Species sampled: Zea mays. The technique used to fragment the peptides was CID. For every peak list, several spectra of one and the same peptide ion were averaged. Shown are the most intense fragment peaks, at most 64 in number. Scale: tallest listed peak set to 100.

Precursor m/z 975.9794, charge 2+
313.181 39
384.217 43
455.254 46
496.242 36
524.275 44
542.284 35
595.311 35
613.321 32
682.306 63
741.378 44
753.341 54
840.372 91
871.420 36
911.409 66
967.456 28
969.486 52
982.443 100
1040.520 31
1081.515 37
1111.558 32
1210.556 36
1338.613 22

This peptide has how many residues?
The peptide is 21 residues long.

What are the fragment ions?
496.242 is y4, 682.306 is y6 +GE, 753.341 is y7 +A, 840.372 is y8 +S, 911.409 is y9 +A, 982.443 is y10 +A, 1081.515 is y11 +V, 1210.556 is y12 +E, 1338.613 is y13 +Q, 313.181 is b4, 384.217 is b5 +A, 455.254 is b6 +A, 542.284 is b7 +S, 613.321 is b8 +A, 741.378 is b9 +Q, 969.486 is b11 +EV, 1040.520 is b12 +A, 1111.558 is b13 +A, 524.275 is b7-H2O, 595.311 is b8-H2O, 967.456 is p-NH3²⁺

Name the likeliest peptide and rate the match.
VAAAAASAQEVAASAGESSFR
Conf.: 99%

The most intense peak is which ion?
The peak at m/z 982.443 is y10: the last 10 residues (AASAGESSFR), charge 1+.

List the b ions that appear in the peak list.
b4, b5, b6, b7, b8, b9, b11, b12 and b13.